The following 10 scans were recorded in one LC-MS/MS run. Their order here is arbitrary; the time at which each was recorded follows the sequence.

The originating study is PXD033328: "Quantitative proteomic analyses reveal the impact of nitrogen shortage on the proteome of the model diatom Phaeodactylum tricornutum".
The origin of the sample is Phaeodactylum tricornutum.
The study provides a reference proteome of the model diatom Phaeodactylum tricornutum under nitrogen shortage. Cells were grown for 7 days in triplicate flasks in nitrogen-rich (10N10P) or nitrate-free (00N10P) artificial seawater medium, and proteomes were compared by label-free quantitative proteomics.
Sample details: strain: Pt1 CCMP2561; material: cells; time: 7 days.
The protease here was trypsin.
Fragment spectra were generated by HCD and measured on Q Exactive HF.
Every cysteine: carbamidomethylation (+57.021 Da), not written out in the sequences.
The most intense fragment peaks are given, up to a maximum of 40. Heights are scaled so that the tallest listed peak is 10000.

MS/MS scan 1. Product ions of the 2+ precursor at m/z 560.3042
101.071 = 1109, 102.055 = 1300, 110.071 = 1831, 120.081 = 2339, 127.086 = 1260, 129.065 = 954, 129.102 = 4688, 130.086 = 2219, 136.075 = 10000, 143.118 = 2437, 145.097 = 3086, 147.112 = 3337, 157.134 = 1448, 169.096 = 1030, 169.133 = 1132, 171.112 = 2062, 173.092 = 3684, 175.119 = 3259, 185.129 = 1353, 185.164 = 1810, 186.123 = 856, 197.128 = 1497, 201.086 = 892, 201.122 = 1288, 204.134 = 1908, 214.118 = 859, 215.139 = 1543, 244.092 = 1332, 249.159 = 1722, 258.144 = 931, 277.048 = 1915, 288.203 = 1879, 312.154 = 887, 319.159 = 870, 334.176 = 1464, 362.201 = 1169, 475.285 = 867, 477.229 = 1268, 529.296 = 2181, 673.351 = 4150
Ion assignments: 147.112 y1 +K, 204.134 y2 +G, 362.201 y4 +GT, 477.229 y5 +D, 673.351 y7 +PV, 171.112 b2 +VA, 334.176 b3 +Y, 129.102 y1-H2O, 130.086 y1-NH3, 186.123 y2-H2O, 143.118 a2, 312.154 int PVD, 136.075 immonium Y
Suggested sequence: VAYIPVDGTGK
How sure: confident
Not ruled out: nothing close
Eluted at 34.0 min

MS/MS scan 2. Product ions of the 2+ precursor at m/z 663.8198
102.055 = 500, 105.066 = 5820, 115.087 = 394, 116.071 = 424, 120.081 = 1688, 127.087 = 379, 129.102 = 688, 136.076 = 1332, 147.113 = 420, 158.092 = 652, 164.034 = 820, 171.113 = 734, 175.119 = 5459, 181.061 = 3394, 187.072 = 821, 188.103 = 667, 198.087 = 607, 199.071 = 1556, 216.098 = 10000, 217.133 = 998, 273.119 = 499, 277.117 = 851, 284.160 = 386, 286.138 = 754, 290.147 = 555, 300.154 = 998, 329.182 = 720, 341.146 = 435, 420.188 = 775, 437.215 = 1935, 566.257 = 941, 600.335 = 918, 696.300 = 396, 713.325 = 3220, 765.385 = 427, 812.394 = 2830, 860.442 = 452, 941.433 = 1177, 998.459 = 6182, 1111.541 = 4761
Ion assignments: 175.119 y1 +R, 290.147 y2 +D, 437.215 y3 +F, 566.257 y4 +E, 713.325 y5 +F, 812.394 y6 +V, 941.433 y7 +E, 998.459 y8 +G, 1111.541 y9 +L, 216.098 b2 +SQ, 329.182 b3 +L, 158.092 y1-NH3, 273.119 y2-NH3, 420.188 y3-NH3, 696.300 y5-NH3, 198.087 b2-H2O, 199.071 b2-NH3, 188.103 a2, 171.113 int LG, 187.072 int GE, 277.117 int FE, 286.138 int GEV, 300.154 int LGE, 102.055 immonium E, 120.081 immonium F
Suggested sequence: SQLGEVFEFDR
How sure: confident
Not ruled out: nothing close
Eluted at 74.4 min

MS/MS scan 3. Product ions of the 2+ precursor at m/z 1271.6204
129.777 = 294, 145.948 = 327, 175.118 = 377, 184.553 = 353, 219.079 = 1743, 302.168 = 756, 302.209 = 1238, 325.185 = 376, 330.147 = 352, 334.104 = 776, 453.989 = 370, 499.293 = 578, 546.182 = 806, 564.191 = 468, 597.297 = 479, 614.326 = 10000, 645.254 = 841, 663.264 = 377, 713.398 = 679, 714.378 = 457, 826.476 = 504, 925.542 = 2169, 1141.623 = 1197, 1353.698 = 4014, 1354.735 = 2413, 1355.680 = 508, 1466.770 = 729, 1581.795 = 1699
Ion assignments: 614.326 y6, 713.398 y7 +V, 826.476 y8 +L, 925.542 y9 +V, 1141.623 y11 +TD, 1353.698 y13 +PD, 1466.770 y14 +L, 1581.795 y15 +D, 219.079 b2 +M(ox)A, 334.104 b3 +D, 564.191 b5 +ET, 663.264 b6 +V, 597.297 y6-NH3, 546.182 b5-H2O, 645.254 b6-H2O, 325.185 int VPGA
Suggested sequence: M(ox)ADETVQAVDLPDTDVLVPGAVRD
How sure: confident
Not ruled out: nothing close
Eluted at 87.0 min

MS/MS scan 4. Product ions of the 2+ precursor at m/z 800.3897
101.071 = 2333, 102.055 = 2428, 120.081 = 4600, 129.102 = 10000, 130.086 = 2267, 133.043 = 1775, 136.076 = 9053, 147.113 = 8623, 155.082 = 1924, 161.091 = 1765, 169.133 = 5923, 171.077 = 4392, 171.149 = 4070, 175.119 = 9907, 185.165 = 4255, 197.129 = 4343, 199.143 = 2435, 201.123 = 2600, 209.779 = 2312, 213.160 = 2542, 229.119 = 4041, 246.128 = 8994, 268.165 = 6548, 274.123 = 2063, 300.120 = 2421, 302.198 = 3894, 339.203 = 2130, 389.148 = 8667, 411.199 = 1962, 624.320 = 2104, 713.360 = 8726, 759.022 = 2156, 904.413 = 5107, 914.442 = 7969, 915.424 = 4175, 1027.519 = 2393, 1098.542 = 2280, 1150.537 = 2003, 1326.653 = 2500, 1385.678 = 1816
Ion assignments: 175.119 y1 +R, 713.360 y7, 914.442 y9 +SN, 1027.519 y10 +I, 1098.542 y11 +A, 1326.653 y13 +DL, 274.123 b2 +CI, 389.148 b3 +D, 133.043 a1, 246.128 a2
Suggested sequence: CIDLAISNPPTAGDR
How sure: confident
Not ruled out: nothing close
Eluted at 49.8 min

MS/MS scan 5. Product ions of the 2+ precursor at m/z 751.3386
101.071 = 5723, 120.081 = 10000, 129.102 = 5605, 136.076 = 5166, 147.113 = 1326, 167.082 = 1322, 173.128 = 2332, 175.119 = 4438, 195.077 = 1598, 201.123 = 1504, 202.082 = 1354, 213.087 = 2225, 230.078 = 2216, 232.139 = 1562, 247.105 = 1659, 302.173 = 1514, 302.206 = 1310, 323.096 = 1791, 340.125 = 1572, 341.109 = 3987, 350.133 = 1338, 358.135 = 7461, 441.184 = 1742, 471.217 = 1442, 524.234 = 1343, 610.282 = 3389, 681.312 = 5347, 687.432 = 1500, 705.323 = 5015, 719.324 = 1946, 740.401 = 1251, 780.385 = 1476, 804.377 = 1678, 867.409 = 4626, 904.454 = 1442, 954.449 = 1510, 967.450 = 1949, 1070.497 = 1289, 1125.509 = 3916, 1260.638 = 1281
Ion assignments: 147.113 y1 +K, 441.184 y3 +M(ox)M(ox), 230.078 b2 +DN, 358.135 b3 +Q, 471.217 b4 +L, 804.377 b7 +YVA, 129.102 y1-H2O, 705.323 y6-CH4SO, 967.450 y8-CH4SO, 340.125 b3-H2O, 341.109 b3-NH3, 202.082 a2, 101.071 immonium Q, 136.076 immonium Y
Suggested sequence: DNQLYVAEQM(ox)M(ox)K
How sure: confident
Not ruled out: nothing close
Eluted at 24.3 min

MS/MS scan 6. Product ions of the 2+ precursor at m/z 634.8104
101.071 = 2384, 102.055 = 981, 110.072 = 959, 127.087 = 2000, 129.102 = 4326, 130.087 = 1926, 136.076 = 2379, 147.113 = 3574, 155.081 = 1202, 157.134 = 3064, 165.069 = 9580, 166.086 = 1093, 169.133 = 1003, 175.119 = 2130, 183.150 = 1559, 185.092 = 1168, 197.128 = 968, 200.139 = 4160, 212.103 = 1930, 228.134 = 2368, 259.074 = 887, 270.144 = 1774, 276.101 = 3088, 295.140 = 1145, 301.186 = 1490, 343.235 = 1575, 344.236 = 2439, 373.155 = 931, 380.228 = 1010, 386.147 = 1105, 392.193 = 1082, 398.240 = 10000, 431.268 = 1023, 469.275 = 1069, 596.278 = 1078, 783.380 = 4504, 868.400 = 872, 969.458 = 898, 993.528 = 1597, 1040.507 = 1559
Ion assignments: 147.113 y1 +K, 301.186 y3 +PG, 398.240 y4 +P, 469.275 y5 +A, 783.380 y8 +PGC, 392.193 y8²⁺, 993.528 y10 +PL, 276.101 b2 +M(ox)Q, 373.155 b3 +P, 129.102 y1-H2O, 130.087 y1-NH3, 380.228 y4-H2O, 212.103 b2-CH4SO, 259.074 b2-NH3, 386.147 int PGCA, 101.071 immonium Q
Suggested sequence: M(ox)QPLPGCAPPGK
How sure: confident
Not ruled out: nothing close
Eluted at 18.1 min

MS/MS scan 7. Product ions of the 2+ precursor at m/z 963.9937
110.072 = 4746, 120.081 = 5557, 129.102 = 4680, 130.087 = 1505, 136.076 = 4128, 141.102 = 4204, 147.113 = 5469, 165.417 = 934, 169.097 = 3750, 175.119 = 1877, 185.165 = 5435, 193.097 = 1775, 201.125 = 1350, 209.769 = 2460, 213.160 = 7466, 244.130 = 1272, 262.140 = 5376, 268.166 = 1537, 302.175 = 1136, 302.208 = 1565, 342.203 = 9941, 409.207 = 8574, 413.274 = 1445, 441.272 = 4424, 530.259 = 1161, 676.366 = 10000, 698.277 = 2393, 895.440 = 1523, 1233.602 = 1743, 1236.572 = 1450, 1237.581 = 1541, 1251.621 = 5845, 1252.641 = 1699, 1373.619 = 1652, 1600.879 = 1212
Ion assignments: 147.113 y1 +K, 262.140 y2 +D, 409.207 y3 +F, 676.366 y6 +PAV, 1236.572 y11, 213.160 b2 +LV, 342.203 b3 +E, 441.272 b4 +V, 1251.621 b11, 129.102 y1-H2O, 130.087 y1-NH3, 244.130 y2-H2O, 1233.602 b11-H2O, 185.165 a2, 413.274 a4, 141.102 int PA-CO, 169.097 int PA, 268.166 int PAV, 530.259 int PAVFD, 110.072 immonium H, 120.081 immonium F, 1237.581 y11 iso1
Suggested sequence: LVEVIHTDQTDPAVFDK
How sure: confident
Not ruled out: nothing close
Eluted at 53.8 min

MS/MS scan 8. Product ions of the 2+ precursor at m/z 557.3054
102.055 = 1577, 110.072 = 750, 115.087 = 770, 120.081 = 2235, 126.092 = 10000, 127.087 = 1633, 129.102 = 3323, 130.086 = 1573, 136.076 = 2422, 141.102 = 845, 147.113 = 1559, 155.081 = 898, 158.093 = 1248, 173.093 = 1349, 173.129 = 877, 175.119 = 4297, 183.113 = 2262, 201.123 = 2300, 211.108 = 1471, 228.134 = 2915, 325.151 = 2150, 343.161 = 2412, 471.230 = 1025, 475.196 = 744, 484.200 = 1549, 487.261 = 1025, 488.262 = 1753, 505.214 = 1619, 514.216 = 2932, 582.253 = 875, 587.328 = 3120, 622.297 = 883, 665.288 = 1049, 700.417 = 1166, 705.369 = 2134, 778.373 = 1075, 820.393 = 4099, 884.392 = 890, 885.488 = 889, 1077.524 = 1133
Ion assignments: 175.119 y1 +R, 488.262 y4 +ANQ, 587.328 y5 +V, 700.417 y6 +I, 885.488 y8 +NA, 343.161 b3 +EVN, 158.093 y1-NH3, 471.230 y4-NH3, 211.108 b2-H2O, 325.151 b3-H2O, 102.055 a1, 201.123 a2
Suggested sequence: EVNAIVANQR
How sure: confident
Not ruled out: nothing close
Eluted at 17.8 min

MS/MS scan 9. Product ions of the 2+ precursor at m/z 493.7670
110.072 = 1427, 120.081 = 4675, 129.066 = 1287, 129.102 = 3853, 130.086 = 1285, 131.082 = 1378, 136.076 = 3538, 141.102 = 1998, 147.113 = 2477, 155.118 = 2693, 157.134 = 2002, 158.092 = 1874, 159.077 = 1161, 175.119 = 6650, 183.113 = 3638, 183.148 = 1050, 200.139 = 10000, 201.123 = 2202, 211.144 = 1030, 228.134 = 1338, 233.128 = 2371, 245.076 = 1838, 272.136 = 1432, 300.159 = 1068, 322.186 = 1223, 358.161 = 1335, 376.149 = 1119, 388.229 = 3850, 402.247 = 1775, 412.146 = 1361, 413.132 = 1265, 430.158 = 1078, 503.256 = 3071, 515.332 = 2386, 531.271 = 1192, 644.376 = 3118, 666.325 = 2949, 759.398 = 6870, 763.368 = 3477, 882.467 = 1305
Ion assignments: 175.119 y1 +R, 402.247 y3 +LN, 515.332 y4 +I, 644.376 y5 +E, 759.398 y6 +D, 228.134 b2 +NI, 158.092 y1-NH3, 272.136 y2-NH3, 200.139 a2, 358.161 int IDE
Suggested sequence: NIDEILNR
How sure: confident
Not ruled out: nothing close
Eluted at 42.5 min

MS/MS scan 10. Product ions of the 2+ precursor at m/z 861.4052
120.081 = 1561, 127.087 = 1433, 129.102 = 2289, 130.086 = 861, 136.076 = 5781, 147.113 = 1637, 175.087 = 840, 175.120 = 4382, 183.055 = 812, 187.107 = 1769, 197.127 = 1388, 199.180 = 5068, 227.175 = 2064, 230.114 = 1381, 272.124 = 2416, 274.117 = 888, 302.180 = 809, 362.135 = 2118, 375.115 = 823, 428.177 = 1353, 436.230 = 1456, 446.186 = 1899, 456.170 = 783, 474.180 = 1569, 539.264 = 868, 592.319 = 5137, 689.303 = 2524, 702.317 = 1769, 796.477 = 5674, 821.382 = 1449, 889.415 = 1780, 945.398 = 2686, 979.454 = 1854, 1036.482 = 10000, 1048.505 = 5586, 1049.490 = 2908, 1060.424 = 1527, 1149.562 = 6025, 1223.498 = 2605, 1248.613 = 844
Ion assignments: 175.120 y1 +R, 436.230 y4 +FGG, 592.319 y6 +GV, 821.382 y8 +ND, 979.454 y10 +GT, 1036.482 y11 +G, 1149.562 y12 +L, 1248.613 y13 +V, 187.107 b2 +VS, 474.180 b5 +DDG, 456.170 b5-H2O, 446.186 a5, 272.124 int DGV, 375.115 int SDDG, 120.081 immonium F
Suggested sequence: VSDDGVLGGTNDGVFGGR
How sure: confident
Not ruled out: nothing close
Eluted at 56.7 min